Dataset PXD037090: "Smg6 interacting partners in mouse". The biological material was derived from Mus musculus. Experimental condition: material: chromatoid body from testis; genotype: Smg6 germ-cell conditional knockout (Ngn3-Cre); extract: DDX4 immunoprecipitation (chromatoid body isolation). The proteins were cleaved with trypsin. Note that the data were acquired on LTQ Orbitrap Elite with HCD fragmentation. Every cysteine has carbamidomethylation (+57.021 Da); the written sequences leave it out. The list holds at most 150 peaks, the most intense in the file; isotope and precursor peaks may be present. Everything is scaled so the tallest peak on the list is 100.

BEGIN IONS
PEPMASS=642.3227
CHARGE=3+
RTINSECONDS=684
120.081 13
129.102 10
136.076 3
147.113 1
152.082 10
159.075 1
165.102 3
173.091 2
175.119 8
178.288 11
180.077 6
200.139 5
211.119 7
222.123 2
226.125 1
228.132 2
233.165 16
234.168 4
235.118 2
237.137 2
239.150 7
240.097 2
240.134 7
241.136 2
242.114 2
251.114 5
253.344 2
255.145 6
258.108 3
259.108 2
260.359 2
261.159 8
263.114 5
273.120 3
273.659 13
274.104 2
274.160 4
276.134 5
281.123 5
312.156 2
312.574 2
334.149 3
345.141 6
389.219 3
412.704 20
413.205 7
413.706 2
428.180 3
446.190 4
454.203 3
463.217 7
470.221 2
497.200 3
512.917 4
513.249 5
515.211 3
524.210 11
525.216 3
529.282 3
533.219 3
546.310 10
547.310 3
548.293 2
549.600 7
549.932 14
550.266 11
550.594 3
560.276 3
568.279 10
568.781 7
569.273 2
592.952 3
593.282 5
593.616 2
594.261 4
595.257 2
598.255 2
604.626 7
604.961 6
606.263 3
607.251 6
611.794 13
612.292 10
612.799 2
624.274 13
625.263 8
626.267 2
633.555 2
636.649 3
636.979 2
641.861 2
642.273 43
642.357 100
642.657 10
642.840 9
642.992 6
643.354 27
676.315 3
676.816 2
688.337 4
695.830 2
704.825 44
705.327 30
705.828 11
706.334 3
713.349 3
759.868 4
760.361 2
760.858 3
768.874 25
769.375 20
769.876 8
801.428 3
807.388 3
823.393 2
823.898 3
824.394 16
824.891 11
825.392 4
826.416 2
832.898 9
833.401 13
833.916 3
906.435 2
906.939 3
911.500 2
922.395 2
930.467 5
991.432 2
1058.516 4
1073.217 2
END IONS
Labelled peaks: 175.12 -> y1 +R, 546.31 -> y5, 273.66 -> y5++, 824.39 -> y7 +YD, 412.70 -> y7++, 470.22 -> y8++ +D, 568.28 -> y10++ +PV, 611.79 -> y11++ +S, 676.32 -> y12++ +E, 704.83 -> y13++ +G, 768.87 -> y14++ +K, 512.92 -> y14+++, 832.90 -> y15++ +Q, 906.44 -> y16++ +F, 604.63 -> y16+++, 261.16 -> b2 +IF, 389.22 -> b3 +Q, 529.28 -> y5-NH3, 922.40 -> y8-NH3, 759.87 -> y14-H2O++, 823.90 -> y15-H2O++, 233.17 -> a2, 636.65 -> p-NH3+++, 274.10 -> internal GES, 276.13 -> internal FQ, 312.16 -> internal PVD, 413.21 -> internal ESPV, 120.08 -> imm(F), 136.08 -> imm(Y), 234.17 -> a2 13C, 274.16 -> y5++ 13C, 513.25 -> y14+++ 13C, 547.31 -> y5 13C, 568.78 -> y10++ 13C, 604.96 -> y16+++ 13C, 612.29 -> y11++ 13C, 612.80 -> y11++ 13C2, 636.98 -> p-NH3+++ 13C, 676.82 -> y12++ 13C, 705.33 -> y13++ 13C, 705.83 -> y13++ 13C2, 706.33 -> y13++ 13C3, 769.38 -> y14++ 13C, 769.88 -> y14++ 13C2, 825.39 -> y7 13C, 833.40 -> y15++ 13C, 906.94 -> y16++ 13C
Proposed peptide: IFQKGESPVDYDGGRTR [confident, 99%]
Mods: none | Theoretical neutral mass: 1923.9439 Da | Share of listed intensity explained: 43% | Bond coverage: 11 of 16 | From protein: Protein disulfide-isomerase A6 (Pdia6, Q922R8) | Residues: 242-258 | Measured neutral mass: 1923.946 Da